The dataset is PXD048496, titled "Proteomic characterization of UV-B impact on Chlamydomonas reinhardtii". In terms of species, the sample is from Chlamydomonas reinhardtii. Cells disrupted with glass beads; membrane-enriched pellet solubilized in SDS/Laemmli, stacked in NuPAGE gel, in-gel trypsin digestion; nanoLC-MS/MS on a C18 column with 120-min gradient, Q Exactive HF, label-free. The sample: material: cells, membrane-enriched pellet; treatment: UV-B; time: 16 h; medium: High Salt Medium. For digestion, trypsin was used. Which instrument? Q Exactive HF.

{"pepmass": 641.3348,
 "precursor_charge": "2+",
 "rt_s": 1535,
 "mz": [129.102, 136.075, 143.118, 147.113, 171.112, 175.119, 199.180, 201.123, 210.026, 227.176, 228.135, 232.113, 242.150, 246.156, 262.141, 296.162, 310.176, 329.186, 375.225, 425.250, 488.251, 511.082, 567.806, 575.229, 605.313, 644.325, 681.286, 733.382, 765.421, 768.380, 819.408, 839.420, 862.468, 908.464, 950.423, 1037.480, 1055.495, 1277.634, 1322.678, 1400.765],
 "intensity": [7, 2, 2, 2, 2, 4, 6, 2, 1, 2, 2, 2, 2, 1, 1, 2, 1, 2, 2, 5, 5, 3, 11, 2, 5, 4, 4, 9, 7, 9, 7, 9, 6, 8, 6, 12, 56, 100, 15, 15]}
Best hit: LISEAYTEIDK, probability 99%
Modified residues: none
Formula: C57H92N12O21
Error: +3.9 ppm
Bonds covered: 7 of 10
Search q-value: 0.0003
Protein: Uncharacterized protein (CHLRE_12g494750v5, A8JDN4)
Residues: 105-115
Organism: Chlamydomonas reinhardtii
Order taken from the database: S3-E4, T7-E8
Annotation: {"147.113": "y1", "262.141": "y2", "375.225": "y3", "605.313": "y5", "768.380": "y6", "839.420": "y7", "1055.495": "y9", "227.176": "b2", "129.102": "y1-H2O", "1037.480": "y9-H2O", "199.180": "a2", "136.075": "imm(Y)"}